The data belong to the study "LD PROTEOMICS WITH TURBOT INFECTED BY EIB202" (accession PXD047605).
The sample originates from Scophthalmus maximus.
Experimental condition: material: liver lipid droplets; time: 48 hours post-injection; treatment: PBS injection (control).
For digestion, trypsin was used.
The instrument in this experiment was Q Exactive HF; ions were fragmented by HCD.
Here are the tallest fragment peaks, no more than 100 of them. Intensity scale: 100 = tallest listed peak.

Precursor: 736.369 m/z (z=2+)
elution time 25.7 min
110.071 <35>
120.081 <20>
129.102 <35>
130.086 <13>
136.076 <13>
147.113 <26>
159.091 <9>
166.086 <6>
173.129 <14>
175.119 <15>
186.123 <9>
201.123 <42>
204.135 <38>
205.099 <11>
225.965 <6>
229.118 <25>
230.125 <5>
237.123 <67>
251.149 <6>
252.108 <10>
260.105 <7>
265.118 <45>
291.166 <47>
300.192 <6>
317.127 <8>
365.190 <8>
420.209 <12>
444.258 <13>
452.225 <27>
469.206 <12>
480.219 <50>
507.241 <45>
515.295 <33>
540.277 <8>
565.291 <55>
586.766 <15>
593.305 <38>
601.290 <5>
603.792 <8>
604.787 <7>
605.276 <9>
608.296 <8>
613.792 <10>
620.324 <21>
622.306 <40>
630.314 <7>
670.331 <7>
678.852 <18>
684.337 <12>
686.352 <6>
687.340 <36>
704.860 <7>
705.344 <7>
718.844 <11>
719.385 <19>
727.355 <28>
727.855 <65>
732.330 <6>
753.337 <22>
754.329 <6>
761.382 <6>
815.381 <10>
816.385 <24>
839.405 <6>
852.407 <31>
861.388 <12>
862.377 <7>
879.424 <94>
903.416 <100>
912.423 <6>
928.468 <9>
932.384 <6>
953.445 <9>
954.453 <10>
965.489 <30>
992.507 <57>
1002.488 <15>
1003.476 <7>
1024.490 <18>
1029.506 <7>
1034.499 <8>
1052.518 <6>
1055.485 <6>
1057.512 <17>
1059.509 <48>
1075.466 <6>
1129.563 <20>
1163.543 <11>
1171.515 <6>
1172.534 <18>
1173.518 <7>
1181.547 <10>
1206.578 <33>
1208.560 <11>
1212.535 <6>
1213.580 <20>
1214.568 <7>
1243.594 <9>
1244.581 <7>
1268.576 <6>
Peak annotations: 147.113 y1+, 204.135 y2+, 291.166 y3+, 420.209 y4+, 507.241 y5+, 620.324 y6+, 719.385 y7+, 879.424 y8+, 992.507 y9+, 1129.563 y10+, 565.291 y10++, 622.306 y11++, 678.852 y12++, 229.118 b2+, 480.219 b4+, 593.305 b5+, 753.337 b6+, 852.407 b7+, 965.489 b8+, 1052.518 b9+, 129.102 y1-H2O+, 130.086 y1-NH3+, 186.123 y2-H2O+, 613.792 y11-NH3++, 670.331 y12-NH3++, 1034.499 b9-H2O+, 1163.543 b10-H2O+, 201.123 a2+, 452.225 a4+, 727.355 precursor-H2O++, 727.855 precursor-NH3++, 251.149 internal HI, 252.108 internal NH, 260.105 internal C[Carbamidomethyl]V, 300.192 internal VIS, 110.071 imm H
Best match: DLNHIC[Carbamidomethyl]VISESGK, 90%
Calculated mass: 1470.7137 Da; Matched intensity: 53%; Backbone bonds with an ion: 12 of 12; Observed mass: 1470.723 Da